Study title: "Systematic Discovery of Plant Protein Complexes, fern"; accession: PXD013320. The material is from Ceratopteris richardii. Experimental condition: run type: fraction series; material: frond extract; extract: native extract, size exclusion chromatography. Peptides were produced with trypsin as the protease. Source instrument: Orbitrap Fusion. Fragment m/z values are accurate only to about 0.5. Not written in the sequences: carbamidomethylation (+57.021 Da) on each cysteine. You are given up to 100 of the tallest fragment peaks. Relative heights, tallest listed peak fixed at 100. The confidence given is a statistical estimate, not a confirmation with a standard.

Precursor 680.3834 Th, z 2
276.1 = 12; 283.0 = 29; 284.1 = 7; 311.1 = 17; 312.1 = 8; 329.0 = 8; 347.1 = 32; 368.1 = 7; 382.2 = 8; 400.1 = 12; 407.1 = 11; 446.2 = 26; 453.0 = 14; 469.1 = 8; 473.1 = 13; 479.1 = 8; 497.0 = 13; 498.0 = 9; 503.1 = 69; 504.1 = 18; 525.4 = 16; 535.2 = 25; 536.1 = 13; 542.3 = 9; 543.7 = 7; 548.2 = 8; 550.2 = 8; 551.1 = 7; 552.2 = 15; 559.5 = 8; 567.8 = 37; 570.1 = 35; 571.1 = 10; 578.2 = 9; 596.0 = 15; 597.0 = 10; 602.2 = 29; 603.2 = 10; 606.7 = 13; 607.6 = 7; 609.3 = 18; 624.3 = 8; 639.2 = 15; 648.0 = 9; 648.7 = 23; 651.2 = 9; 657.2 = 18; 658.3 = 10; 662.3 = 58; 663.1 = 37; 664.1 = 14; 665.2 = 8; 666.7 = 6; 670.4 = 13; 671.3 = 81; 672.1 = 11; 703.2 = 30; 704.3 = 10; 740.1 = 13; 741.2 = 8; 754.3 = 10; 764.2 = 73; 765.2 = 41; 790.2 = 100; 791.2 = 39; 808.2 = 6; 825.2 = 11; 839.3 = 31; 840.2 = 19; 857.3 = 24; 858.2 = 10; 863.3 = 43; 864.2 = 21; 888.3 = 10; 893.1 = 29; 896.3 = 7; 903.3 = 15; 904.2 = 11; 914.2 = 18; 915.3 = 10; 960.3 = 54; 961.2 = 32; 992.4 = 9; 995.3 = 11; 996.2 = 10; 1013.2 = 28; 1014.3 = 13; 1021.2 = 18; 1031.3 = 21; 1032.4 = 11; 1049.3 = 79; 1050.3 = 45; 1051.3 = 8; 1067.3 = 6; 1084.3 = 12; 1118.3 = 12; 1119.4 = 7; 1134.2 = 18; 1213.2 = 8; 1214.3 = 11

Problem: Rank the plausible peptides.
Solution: AAVSAGISTVGVATR
ID confidence: 99%
Competing matches: nothing close

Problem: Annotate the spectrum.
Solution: 790.2 = y8, 671.3 = precursor-H2O++, 503.1 = y5, 960.3 = y10, 791.2 = y8 iso1, 570.1 = b7, 961.2 = y10 iso1, 347.1 = y3, 839.3 = b10-H2O, 703.2 = y7, 602.2 = y6, 446.2 = y4, 857.3 = b10, 1031.3 = y11, 840.2 = b10-H2O iso1, 914.2 = b11, 609.3 = y13++, 504.1 = y5 iso1, 657.2 = b8, 311.1 = b4-H2O, 903.3 = y9, 639.2 = b8-H2O, 552.2 = b7-H2O, 400.1 = b5, 1118.3 = y12, 1084.3 = b13, 276.1 = y2, 995.3 = b12-H2O, 1032.4 = y11 iso1, 904.2 = y9 iso1, 858.2 = b10 iso1, 915.3 = b11 iso1, 658.3 = b8 iso1, 603.2 = y6 iso1, 704.3 = y7 iso1, 571.1 = b7 iso1, 896.3 = b11-H2O, 1119.4 = y12 iso1

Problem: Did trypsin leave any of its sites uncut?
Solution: None were missed.

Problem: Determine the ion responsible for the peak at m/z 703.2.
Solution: The identity of the m/z 703.2 peak is y7: the last 7 residues (TVGVATR), charge 1+.